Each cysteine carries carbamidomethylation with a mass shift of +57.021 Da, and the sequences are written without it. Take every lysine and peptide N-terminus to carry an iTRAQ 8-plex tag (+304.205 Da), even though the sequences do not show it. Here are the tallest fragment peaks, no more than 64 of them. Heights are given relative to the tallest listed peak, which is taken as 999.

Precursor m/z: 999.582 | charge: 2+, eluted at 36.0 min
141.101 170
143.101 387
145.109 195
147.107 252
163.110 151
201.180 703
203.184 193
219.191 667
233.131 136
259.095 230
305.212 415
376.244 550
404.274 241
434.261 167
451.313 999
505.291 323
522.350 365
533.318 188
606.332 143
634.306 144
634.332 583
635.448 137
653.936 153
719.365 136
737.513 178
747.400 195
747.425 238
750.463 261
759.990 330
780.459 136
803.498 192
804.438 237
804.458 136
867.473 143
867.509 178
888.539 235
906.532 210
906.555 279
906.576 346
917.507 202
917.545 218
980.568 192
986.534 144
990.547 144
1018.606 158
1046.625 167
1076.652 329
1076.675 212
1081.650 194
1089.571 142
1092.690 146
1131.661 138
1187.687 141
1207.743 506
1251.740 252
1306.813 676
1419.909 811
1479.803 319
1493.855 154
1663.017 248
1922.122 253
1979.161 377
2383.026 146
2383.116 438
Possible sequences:
1. AEELGLTLSSIEK, 0.99
Modified residues: only the fixed ones
Calculated mass: 1997.1506 Da
Residues the ladder does not order: T7-L8, S9-E12
Identified fragments: 305.212 = whole tag | 376.244 = b1+ | 451.313 = y1+ | 505.291 = b2+ | 606.332 = a3+ | 634.332 = b3+ | 747.425 = b4+ | 804.438 = b5+ | 867.509 = y5+ | 917.507 = b6+ | 1081.650 = y7+ | 1131.661 = b8+ | 1251.740 = y9+ | 1493.855 = y11+

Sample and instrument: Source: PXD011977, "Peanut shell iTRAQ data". The sample was sourced from Arachis hypogaea. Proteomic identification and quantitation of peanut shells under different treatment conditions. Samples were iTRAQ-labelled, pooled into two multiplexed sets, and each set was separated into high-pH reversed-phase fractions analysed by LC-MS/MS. The sample was digested using trypsin. Data acquired on TripleTOF 5600.